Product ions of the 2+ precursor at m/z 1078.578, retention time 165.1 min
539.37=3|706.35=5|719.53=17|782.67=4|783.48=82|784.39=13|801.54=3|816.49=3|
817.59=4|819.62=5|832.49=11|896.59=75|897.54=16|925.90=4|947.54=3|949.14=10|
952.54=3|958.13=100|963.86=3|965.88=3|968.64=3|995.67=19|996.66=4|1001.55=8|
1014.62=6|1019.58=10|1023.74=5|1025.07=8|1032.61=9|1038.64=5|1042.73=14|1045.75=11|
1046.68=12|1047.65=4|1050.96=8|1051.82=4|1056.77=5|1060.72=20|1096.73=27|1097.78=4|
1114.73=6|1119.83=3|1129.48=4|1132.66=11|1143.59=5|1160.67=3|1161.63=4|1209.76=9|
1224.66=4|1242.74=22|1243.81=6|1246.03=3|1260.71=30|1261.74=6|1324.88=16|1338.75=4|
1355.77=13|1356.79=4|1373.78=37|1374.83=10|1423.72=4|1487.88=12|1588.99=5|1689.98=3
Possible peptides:
  LQPQTTYDITVLPM(ox)YK(tmt) | strong
  LQPQTTYDITVLP(ox)MYK(tmt) | very weak
Modified residues: oxidation on M14 and a TMT 6/10/11-plex tag on K16; Monoisotopic mass: 2155.1438 Da; Cleavages seen: 11 of 15; Residues the ladder does not order: L1-Q2, P3-Q4, P13-M14, Y15-K16
Assigned peaks for the leading candidate:
y2 539.37
y4 783.48
y4 isotope 784.39
b7 832.49
y5 896.59
y5 isotope 897.54
b8 947.54
y14-H2O++ 949.14
y14++ 958.13
y6 995.67
y6 isotope 996.66
a9 1032.61
b9-H2O 1042.73
b9 1060.72
y7 1096.73
y7 isotope 1097.78
b10-H2O 1143.59
b10 1161.63
y8 1209.76
b11-H2O 1242.74
b11 1260.71
b11 isotope 1261.74
y9 1324.88
b12-H2O 1355.77
b12 1373.78
b12 isotope 1374.83
y10 1487.88
y11 1588.99
y12 1689.98

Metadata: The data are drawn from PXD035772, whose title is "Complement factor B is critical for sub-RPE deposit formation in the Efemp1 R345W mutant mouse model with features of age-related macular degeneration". The material is from Mus musculus. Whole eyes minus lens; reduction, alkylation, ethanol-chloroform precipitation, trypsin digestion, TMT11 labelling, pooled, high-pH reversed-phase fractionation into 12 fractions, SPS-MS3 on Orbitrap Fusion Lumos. The peptides result from digestion with trypsin. Measured on Orbitrap Fusion Lumos (CID). Fragment tolerance: 0.5 m/z.